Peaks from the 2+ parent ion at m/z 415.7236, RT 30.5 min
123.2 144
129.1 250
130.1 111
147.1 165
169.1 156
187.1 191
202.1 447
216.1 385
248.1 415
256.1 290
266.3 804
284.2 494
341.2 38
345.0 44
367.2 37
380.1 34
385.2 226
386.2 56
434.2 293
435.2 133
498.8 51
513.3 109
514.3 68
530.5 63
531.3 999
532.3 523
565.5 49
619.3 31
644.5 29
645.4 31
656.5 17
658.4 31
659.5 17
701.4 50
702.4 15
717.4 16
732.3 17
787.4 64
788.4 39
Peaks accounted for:
147.1,y1
248.1,y2
434.2,y3
531.3,y4
266.3,y4^2
701.4,y6
187.1,b2
129.1,y1-H2O
513.3,y4-H2O
169.1,b2-H2O
702.4,y6+i
Proposed sequence: EGIPWTK (0.99)
Modified residues: none | Monoisotopic mass: 829.4334 Da | Cleavages seen: 6 of 6 | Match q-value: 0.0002 | Observed mass: 829.433 Da

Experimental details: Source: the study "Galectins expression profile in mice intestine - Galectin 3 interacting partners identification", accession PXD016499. In terms of species, the sample is from Mus musculus. Sample details: strain: C57BL/6; material: jejunum enterocytes. Digestion enzyme: trypsin. Peptide fragmentation: HCD. Expect fragment mass errors of up to 0.5 m/z.